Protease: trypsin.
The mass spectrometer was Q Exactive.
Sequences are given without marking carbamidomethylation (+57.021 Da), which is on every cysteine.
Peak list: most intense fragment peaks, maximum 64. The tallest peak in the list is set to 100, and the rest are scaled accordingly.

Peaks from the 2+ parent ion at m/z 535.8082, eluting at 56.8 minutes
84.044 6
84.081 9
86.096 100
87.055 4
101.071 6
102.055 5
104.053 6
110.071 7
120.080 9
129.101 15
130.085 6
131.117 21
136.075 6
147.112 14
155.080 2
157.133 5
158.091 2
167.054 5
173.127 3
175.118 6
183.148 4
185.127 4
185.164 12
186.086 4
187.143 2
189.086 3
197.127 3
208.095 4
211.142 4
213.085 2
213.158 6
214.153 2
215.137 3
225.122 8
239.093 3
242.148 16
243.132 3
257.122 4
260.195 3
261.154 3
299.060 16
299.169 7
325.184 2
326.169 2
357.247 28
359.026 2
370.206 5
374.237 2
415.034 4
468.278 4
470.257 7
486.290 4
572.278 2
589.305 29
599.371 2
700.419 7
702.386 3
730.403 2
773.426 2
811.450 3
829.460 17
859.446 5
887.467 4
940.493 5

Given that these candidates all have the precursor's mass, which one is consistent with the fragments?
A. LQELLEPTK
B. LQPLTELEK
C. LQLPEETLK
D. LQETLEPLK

D = LQETLEPLK. Totals of matched b and y ions: 4 for A, 3 for B, 4 for C and 8 for D.

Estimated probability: 0.99
What each peak is: [(84.044, "immonium E-H2O"), (84.081, "immonium K-NH3"), (86.096, "immonium L/I"), (101.071, "immonium Q"), (102.055, "immonium E"), (129.101, "y(1)-H2O"), (130.085, "y(1)-NH3"), (147.112, "y(1)"), (183.148, "internal PL-CO"), (187.143, "internal TL-CO"), (197.127, "internal TL-H2O"), (211.142, "internal PL"), (214.153, "a(2)"), (215.137, "internal TL"), (225.122, "b(2)-NH3"), (242.148, "b(2)"), (243.132, "internal LE"), (260.195, "y(2)"), (357.247, "y(3)"), (468.278, "y(4)-H2O"), (470.257, "y(8)-H2O++"), (486.290, "y(4)"), (599.371, "y(5)"), (700.419, "y(6)"), (811.450, "y(7)-H2O"), (829.460, "y(7)"), (940.493, "y(8)-NH3")]